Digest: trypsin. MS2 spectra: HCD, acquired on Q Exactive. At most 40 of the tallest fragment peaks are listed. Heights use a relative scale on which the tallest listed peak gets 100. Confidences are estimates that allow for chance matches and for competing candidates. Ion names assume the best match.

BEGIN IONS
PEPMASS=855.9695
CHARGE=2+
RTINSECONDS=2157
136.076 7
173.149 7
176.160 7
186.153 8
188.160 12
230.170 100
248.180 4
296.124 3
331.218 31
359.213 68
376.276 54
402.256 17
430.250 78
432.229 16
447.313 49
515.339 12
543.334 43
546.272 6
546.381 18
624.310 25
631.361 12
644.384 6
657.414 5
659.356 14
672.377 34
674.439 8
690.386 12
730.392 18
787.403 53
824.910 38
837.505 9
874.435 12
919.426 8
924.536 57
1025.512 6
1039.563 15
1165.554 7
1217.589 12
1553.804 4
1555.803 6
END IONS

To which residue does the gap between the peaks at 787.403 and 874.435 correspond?
The interval measures 87.032 and matches serine (S), residue mass 87.032.

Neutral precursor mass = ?
Subtract 1.00728 from the m/z and multiply the result by 2: 1709.924 Da.

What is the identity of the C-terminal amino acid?
Lysine (K).

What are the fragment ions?
376.28,y1+ +K[TMT6plex]
447.31,y2+ +A
546.38,y3+ +V
674.44,y4+ +Q
837.51,y5+ +Y
924.54,y6+ +S
1039.56,y7+ +N[Deamidated]
359.21,b1+ +[TMT6plex]-E
430.25,b2+ +A
543.33,b3+ +I
672.38,b4+ +E
787.40,b5+ +N[Deamidated]
874.44,b6+ +S
1165.55,b8+ +YQ
657.41,y4-NH3+
331.22,a1+
402.26,a2+
515.34,a3+
644.38,a4+
136.08,immonium Y
230.17,whole tag

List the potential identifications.
[TMT6plex]-EAIEN[Deamidated]SYQVAK[TMT6plex] - almost certain, 99%

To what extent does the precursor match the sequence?
Theoretical m/z = 855.9694, thus error = +0.2 ppm.

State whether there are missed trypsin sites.
The peptide contains none.